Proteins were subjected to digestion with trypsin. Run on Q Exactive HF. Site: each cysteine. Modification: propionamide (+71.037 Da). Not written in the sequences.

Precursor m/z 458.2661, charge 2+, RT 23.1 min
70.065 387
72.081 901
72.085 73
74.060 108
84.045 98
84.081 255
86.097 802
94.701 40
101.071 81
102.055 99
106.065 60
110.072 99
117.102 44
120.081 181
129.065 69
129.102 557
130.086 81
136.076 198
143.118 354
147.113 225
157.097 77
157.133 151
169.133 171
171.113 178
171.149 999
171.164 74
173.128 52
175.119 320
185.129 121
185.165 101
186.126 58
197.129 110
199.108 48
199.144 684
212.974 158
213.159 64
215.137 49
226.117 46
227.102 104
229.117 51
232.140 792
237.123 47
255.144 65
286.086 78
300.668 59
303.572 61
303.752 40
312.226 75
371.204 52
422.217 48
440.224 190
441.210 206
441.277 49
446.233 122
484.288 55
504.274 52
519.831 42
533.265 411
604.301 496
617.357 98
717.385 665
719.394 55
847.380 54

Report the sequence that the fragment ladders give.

With a charge of 2+, the precursor at m/z 458.2661 amounts to 914.518 Da as a neutral molecule.

y series, read from the C-terminus, starting from water plus a proton (19.018):
y1 175.119: +156.101 = R
y? 446.233: +271.114 = a gap (could be C(+71.04) + P, or D + R, in either order)
y? 533.265: +87.032 = S
y? 604.301: +71.036 = A
y? 717.385: +113.084 = L/I
Last y -> MH+ (whole peptide): 198.14 = tentatively V + V

Start at 1.007 (a proton) and follow the b series from the N-terminus:
b2 199.144: +198.137 = tentatively V + V
b3 312.226: +113.082 = L/I

That gives [198.137 Da]LAS[271.114 Da]R; these steps do not settle the rest. Read L as L or I.

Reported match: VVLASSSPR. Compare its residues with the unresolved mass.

- VV: calculated 198.137, observed 198.137
- SSP: calculated 271.117, observed 271.114
Calculated mass 914.519 Da; observed 914.518 Da.

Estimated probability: 99%
Fragment matches:
P immonium 70.065
V immonium 72.081
L/I immonium 86.097
internal LA-28 157.133
a2 171.149
y1 175.119
internal LA 185.129
internal VL-28 185.165
b2 199.144
internal VL 213.159
y2-17 255.144
b3 312.226
y4 446.233
y5 533.265
y6 604.301
y7 717.385